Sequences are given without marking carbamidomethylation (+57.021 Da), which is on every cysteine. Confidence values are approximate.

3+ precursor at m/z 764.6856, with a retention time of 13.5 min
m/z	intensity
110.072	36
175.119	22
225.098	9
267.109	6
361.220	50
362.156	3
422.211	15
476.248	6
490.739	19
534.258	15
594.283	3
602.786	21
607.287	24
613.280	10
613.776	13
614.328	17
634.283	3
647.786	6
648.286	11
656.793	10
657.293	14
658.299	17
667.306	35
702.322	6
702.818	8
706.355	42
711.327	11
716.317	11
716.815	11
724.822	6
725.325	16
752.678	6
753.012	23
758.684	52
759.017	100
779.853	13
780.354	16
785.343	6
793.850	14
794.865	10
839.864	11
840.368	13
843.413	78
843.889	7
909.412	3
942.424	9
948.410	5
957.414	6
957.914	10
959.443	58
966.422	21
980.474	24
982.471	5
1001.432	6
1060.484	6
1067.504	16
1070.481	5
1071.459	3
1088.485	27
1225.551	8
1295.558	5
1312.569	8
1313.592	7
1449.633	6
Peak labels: 175.119 = y1 +R | 361.220 = y3 +SV | 476.248 = y4 +D | 607.287 = y5 +M | 706.355 = y6 +V | 843.413 = y7 +H | 422.211 = y7^2 | 980.474 = y8 +H | 490.739 = y8^2 | 1067.504 = y9 +S | 534.258 = y9^2 | 602.786 = y10^2 +H | 667.306 = y11^2 +E | 724.822 = y12^2 +D | 839.864 = y14^2 +TE | 614.328 = b5 | 959.443 = b8 +TED | 1088.485 = b9 +E | 1225.551 = b10 +H | 613.280 = b10^2 | 1312.569 = b11 +S | 656.793 = b11^2 | 1449.633 = b12 +H | 725.325 = b12^2 | 793.850 = b13^2 +H | 966.422 = b16^2 +VMD | 658.299 = y11-H2O^2 | 942.424 = b8-NH3 | 1070.481 = b9-H2O | 1071.459 = b9-NH3 | 1295.558 = b11-NH3 | 647.786 = b11-H2O^2 | 648.286 = b11-NH3^2 | 716.317 = b12-H2O^2 | 716.815 = b12-NH3^2 | 785.343 = b13-NH3^2 | 957.414 = b16-H2O^2 | 957.914 = b16-NH3^2 | 1001.432 = b17-NH3^2 | 1060.484 = a9 | 758.684 = p-H2O^3 | 759.017 = p-NH3^3 | 225.098 = internal HS | 267.109 = internal EH | 362.156 = internal HSH | 110.072 = Imm-H | 657.293 = b11^2 iso1 | 840.368 = y14^2 iso1
First choice: QLRTDTEDEHSHHVMDSVR
Confidence in the match: firm
Theoretical neutral mass: 2291.0349 Da
Protein: Tetratricopeptide repeat protein 5 (TTC5, Q8N0Z6)
Species: Homo sapiens
Neutral mass: 2291.035 Da
Order not fixed by the main ion series: Q1-D5, T6-E7, S17-V18

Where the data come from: Organism: Homo sapiens. Protein cleavage by trypsin. Fragment ions were generated by HCD.